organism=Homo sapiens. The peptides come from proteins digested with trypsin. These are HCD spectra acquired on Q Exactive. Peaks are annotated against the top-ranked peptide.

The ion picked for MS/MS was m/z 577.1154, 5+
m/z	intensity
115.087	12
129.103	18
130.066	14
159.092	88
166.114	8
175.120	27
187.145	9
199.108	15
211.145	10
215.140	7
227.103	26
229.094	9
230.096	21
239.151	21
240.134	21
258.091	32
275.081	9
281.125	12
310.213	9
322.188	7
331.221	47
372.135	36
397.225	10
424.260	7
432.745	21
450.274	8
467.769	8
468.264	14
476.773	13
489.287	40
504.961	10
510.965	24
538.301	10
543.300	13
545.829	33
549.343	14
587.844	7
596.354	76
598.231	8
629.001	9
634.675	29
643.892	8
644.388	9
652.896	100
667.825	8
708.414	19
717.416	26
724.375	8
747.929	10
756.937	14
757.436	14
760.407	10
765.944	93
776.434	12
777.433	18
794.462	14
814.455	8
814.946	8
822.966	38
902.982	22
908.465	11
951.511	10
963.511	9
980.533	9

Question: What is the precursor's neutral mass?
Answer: That works out to 2880.541 Da: (m/z − 1.00728) × 5.

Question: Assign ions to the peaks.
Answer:
159.092: imm W
166.114: y2^2
175.120: y1
187.145: internal LT-CO
199.108: internal PE-CO
211.145: internal PL
215.140: internal LT
227.103: internal PE
229.094: internal NN
230.096: internal PC(cam)-CO
239.151: b2-H2O
240.134: b2-NH3
258.091: internal PC(cam)
275.081: internal C(cam)N
310.213: internal PLV
322.188: internal IAH
331.221: y2
372.135: internal PC(cam)N
397.225: y6^2
424.260: internal PLVN
432.745: y7^2
450.274: b4-NH3
489.287: y8^2
510.965: y13^3
538.301: internal PLVNN
543.300: y4
545.829: y9^2
549.343: b5-NH3
587.844: y10-NH3^2
596.354: y10^2
598.231: internal PC(cam)NPE
634.675: y16^3
643.892: y11-H2O^2
644.388: y11-NH3^2
652.896: y11^2
667.825: b11-NH3^2
708.414: y12-H2O^2
717.416: y12^2
724.375: internal PLVNNW
756.937: y13-H2O^2
757.436: y13-NH3^2
765.944: y13^2
777.433: b7-NH3
794.462: b7
814.455: y14-NH3^2
822.966: y14^2
902.982: y15^2
951.511: y16^2
963.511: b8-NH3
980.533: b8

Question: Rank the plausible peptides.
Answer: QKPLVNNWPC(cam)NPELTLIAHLPDRR
Match confidence: near certain, 99%

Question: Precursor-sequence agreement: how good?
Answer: Theoretical m/z 577.1109; mass error +7.8 ppm.

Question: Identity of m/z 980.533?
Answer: m/z 980.533 is due to b8, that is, the first 8 residues (QKPLVNNW), charge 1+.